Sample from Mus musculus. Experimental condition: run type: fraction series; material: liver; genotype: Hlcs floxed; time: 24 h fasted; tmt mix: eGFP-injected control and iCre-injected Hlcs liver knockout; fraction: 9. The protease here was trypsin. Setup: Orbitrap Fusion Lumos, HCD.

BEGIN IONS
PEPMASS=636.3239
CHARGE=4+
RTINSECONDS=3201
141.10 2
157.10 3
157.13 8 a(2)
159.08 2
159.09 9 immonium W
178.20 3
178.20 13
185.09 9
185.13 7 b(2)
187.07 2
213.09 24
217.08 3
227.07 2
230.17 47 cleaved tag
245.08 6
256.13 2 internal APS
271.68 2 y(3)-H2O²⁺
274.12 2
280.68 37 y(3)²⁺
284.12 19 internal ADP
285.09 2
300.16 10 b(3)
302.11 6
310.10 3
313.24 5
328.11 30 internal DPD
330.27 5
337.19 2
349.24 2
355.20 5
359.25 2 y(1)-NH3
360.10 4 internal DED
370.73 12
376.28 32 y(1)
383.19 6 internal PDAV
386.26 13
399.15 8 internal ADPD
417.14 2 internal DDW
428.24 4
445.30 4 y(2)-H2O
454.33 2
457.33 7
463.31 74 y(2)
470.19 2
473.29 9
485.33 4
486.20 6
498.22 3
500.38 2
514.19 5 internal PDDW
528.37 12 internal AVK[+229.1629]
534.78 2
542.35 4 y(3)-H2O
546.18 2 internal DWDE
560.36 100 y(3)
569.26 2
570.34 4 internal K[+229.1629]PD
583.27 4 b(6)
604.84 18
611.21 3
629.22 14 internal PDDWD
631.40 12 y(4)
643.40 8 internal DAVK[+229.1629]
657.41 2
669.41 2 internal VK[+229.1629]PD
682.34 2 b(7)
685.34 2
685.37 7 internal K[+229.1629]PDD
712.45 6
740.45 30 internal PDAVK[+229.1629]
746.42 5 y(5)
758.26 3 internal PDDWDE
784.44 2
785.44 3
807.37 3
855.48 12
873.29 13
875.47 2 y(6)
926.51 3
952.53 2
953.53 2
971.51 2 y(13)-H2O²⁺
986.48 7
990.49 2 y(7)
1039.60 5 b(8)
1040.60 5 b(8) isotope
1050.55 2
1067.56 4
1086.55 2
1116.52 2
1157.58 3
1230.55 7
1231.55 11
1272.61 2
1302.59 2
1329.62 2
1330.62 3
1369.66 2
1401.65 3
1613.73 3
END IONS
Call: IADPDAVK[+229.1629]PDDWDEDAPSK[+229.1629]
Conf.: very strong
Also possible: nothing close
Modifications: a TMT 6/10/11-plex tag on K8 and a TMT 6/10/11-plex tag on K19; Formula: C106[13C]8H174N24[15N]2O39; Calculated mass: 2541.2641 Da; Error: +1.0 ppm; Share of listed intensity explained: 65%; Backbone bonds with an ion: 12 of 18; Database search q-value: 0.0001; From protein: Calnexin (Canx, P35564); Neutral mass: 2541.266 Da; Order not shown by the fragments: I1-A2, P4-A6, P9-W12